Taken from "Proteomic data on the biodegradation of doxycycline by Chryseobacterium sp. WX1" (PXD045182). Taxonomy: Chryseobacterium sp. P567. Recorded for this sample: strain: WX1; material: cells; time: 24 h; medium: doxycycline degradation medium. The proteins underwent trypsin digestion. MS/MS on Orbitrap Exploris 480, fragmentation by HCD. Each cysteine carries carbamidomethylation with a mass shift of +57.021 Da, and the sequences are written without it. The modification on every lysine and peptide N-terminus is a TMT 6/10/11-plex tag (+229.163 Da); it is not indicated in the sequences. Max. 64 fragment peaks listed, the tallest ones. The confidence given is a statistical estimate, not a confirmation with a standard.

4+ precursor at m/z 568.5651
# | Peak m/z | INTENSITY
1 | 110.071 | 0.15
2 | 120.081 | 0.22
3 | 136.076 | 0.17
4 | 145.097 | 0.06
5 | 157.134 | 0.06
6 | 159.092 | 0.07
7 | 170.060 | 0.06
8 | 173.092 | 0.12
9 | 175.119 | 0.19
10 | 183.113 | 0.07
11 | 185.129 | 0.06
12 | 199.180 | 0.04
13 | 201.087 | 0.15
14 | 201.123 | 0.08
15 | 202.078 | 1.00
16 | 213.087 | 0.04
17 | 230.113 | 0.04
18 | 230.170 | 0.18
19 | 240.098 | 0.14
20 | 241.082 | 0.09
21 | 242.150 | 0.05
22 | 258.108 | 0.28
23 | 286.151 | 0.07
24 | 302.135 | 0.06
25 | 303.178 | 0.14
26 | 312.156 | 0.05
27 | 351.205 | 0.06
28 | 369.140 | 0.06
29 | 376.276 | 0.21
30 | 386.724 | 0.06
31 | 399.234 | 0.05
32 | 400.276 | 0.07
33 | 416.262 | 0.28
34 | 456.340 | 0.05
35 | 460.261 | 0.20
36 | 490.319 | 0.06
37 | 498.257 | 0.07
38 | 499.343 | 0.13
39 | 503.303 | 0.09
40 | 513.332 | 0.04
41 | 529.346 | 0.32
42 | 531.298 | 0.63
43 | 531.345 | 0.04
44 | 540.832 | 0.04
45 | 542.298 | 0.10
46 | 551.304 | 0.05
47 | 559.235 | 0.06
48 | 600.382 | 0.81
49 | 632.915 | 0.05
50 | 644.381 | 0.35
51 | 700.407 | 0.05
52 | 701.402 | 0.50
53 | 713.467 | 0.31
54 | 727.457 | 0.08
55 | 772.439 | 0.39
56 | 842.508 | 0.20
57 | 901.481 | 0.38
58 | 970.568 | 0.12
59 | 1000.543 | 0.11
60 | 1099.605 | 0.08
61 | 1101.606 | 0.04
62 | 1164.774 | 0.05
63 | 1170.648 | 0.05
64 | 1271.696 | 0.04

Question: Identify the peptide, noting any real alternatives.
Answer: TEAIGAEVTAEQEIAILQR
Confidence in the match: 0.99

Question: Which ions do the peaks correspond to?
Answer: 145.097 [internal TA-CO]; 157.134 [internal AI-CO]; 173.092 [internal TA]; 175.119 [y1]; 183.113 [internal VT-H2O]; 185.129 [internal AI]; 201.087 [internal EA]; 201.123 [internal VT]; 230.113 [internal EQ-CO]; 230.170 [whole tag]; 240.098 [internal EQ-H2O]; 242.150 [internal LQ]; 258.108 [internal EQ]; 286.151 [y2-NH3]; 302.135 [internal TAE]; 303.178 [y2]; 399.234 [y3-NH3]; 416.262 [y3]; 460.261 [b2]; 503.303 [a3]; 529.346 [y4]; 531.298 [b3]; 600.382 [y5]; 644.381 [b4]; 701.402 [b5]; 713.467 [y6]; 772.439 [b6]; 842.508 [y7]; 901.481 [b7]; 970.568 [y8]; 1000.543 [b8]; 1099.605 [y9]; 1101.606 [b9]; 1170.648 [y10]; 1271.696 [y11]